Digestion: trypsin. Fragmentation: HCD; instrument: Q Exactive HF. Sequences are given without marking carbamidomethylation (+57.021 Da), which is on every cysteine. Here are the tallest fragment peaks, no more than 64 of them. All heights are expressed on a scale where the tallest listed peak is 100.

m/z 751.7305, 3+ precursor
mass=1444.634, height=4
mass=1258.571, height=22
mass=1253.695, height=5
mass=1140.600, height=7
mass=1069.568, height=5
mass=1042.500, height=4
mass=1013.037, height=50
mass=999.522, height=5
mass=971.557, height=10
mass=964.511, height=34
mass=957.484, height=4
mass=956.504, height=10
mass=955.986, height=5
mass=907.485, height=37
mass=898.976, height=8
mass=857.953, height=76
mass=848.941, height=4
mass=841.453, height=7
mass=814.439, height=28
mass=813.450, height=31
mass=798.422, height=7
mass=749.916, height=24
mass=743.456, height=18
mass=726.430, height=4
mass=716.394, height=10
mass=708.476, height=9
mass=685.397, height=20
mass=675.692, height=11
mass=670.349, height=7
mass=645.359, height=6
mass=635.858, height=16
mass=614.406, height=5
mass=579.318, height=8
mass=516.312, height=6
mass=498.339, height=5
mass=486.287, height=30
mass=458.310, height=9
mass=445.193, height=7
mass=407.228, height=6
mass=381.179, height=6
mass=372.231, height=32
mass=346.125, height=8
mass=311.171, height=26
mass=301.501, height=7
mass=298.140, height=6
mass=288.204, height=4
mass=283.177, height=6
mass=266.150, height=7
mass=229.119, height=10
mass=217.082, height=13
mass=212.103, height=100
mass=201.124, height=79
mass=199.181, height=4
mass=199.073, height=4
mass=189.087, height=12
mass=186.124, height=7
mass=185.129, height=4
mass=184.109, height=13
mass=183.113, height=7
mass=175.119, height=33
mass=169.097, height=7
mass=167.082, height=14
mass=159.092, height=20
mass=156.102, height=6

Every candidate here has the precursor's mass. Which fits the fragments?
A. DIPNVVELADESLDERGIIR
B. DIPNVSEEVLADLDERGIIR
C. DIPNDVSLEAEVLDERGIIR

It's B: DIPNVSEEVLADLDERGIIR. Matched b and y ions: 14 for A, 19 for B and 14 for C.

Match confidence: 99%
Ions assigned: 175.119 is y1; 288.204 is y2; 458.310 is y4; 614.406 is y5; 743.456 is y6; 372.231 is y6++; 971.557 is y8; 486.287 is y8++; 579.318 is y10++; 635.858 is y11++; 685.397 is y12++; 749.916 is y13++; 814.439 is y14++; 857.953 is y15++; 907.485 is y16++; 964.511 is y17++; 1013.037 is y18++; 675.692 is y18+++; 1069.568 is y19++; 229.119 is b2; 726.430 is y6-NH3; 841.453 is y7-NH3; 1140.600 is y10-NH3; 1253.695 is y11-NH3; 848.941 is y15-H2O++; 898.976 is y16-NH3++; 201.124 is a2; 184.109 is int PN-CO; 185.129 is int LA; 189.087 is int SE-CO; 199.073 is int SE-H2O; 212.103 is int PN; 217.082 is int SE; 311.171 is int PNV; 346.125 is int SEE; 445.193 is int VSEE